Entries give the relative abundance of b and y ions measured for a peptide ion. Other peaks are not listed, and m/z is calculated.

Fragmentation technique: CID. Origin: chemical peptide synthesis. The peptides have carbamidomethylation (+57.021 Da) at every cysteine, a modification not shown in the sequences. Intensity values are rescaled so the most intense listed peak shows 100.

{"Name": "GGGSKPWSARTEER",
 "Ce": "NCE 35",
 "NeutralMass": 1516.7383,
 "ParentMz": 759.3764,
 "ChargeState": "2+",
 "peakList": [[1214.5913, 100, "b12"], [304.1616, 60, "y2"], [1343.6339, 45, "b13"], [566.2807, 20, "y9++"], [702.3549, 17, "y12++"], [1131.5542, 15, "y9"], [630.3282, 15, "y10++"], [534.2518, 10, "y4"], [984.5010, 7, "b10"], [670.3307, 7, "b7"], [828.3999, 6, "b9"], [672.3206, 5, "b13++"], [730.8657, 5, "y13++"], [673.8442, 4, "y11++"], [1085.5487, 4, "b11"], [690.3529, 4, "y5"], [387.1987, 3, "b5"], [848.4221, 3, "y7"], [259.1037, 2, "b4"], [433.2041, 2, "y3"], [517.7543, 2, "y8++"], [1034.5013, 2, "y8"], [484.2514, 1, "b6"], [543.2780, 1, "b11++"], [1259.6492, 1, "y10"], [1346.6812, 1, "y11"], [761.3900, 1, "y6"], [379.1850, 1, "b8++"]]}

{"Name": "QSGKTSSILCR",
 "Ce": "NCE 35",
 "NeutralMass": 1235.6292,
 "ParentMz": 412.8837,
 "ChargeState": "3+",
 "peakList": [[401.2143, 100, "b4"], [448.2337, 99, "y3"], [395.2087, 67, "b8++"], [335.1496, 34, "y2"], [224.6205, 22, "y3++"], [281.1625, 16, "y4++"], [511.2766, 12, "y9++"], [561.3177, 12, "y4"], [554.7926, 8, "y10++"], [324.6785, 5, "y5++"], [368.1945, 5, "y6++"], [648.3497, 4, "y5"], [175.1190, 3, "y1"], [502.2620, 2, "b5"], [201.1108, 2, "b4++"], [482.7658, 2, "y8++"], [338.6667, 2, "b7++"], [418.7184, 2, "y7++"], [451.7507, 2, "b9++"], [676.3260, 2, "b7"], [216.0979, 2, "b2"], [295.1506, 1, "b6++"], [251.6346, 1, "b5++"], [789.4101, 1, "b8"], [531.7661, 1, "b10++"], [273.1194, 1, "b3"], [735.3818, 1, "y6"], [168.0784, 1, "y2++"], [589.2940, 1, "b6"], [836.4294, 1, "y7"]]}

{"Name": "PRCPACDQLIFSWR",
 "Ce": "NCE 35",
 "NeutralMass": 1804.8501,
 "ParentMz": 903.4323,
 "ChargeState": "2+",
 "peakList": [[857.3393, 100, "b7"], [949.5254, 90, "y7"], [1392.6729, 25, "y11"], [1552.7035, 13, "y12"], [1211.5659, 13, "b10"], [595.2987, 12, "y4"], [1064.5524, 8, "y8"], [1358.6344, 7, "b11"], [708.3828, 7, "y5"], [821.4669, 6, "y6"], [1098.4819, 6, "b9"], [448.2303, 6, "y3"], [1631.7457, 5, "b13"], [1224.5830, 5, "y9"], [414.1918, 5, "b3"], [985.3978, 4, "b8"], [549.7446, 4, "b9++"], [1445.6664, 3, "b12"], [582.2817, 3, "b5"], [1295.6201, 2, "y10"], [493.2026, 2, "b8++"], [361.1983, 2, "y2"], [776.8554, 2, "y12++"], [742.3123, 2, "b6"], [606.2866, 2, "b10++"], [254.1611, 1, "b2"], [816.3765, 1, "b13++"], [429.1733, 1, "b7++"], [648.3137, 1, "y10++"], [696.8401, 1, "y11++"], [532.7798, 1, "y8++"], [511.2446, 1, "b4"], [475.2664, 1, "y7++"]]}

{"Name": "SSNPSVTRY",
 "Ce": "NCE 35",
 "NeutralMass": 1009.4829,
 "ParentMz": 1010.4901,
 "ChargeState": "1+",
 "peakList": [[829.4163, 100, "b8"], [722.3832, 82, "y6"], [836.4261, 18, "y7"], [572.2675, 12, "b6"], [439.2299, 9, "y3"], [673.3151, 8, "b7"], [538.2984, 7, "y4"], [338.1823, 6, "y2"], [473.1991, 5, "b5"], [923.4581, 4, "y8"], [625.3304, 3, "y5"], [386.1670, 2, "b4"], [289.1143, 1, "b3"]]}

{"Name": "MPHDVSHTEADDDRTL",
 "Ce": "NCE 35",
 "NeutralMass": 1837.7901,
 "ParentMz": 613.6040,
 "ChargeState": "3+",
 "peakList": [[805.3687, 100, "y7"], [805.8557, 100, "y14++"], [854.3550, 55, "b15++"], [854.3821, 55, "y15++"], [504.2776, 43, "y4"], [734.3315, 29, "y6"], [518.2331, 25, "y9++"], [737.3262, 22, "y13++"], [679.8127, 19, "y12++"], [553.2402, 19, "b10++"], [934.4113, 18, "y8"], [389.2507, 16, "y3"], [517.7216, 14, "b9++"], [453.2003, 14, "b8++"], [668.2672, 13, "b12++"], [619.3046, 12, "y5"], [402.6765, 9, "b7++"], [403.1880, 9, "y7++"], [630.2786, 9, "y11++"], [1035.4589, 9, "y9"], [804.3458, 7, "b7"], [366.1594, 6, "b3"], [481.1864, 6, "b4"], [586.7626, 5, "y10++"], [580.2548, 5, "b5"], [229.1005, 5, "b2"], [725.7806, 3, "b13++"], [667.2868, 3, "b6"], [334.1471, 2, "b6++"], [803.8312, 2, "b14++"], [905.3934, 1, "b8"], [233.1496, 1, "y2"], [1358.6183, 1, "y12"], [241.0968, 1, "b4++"], [310.1559, 1, "y5++"], [1473.6453, 1, "y13"], [1034.4360, 1, "b9"], [1259.5498, 1, "y11"]]}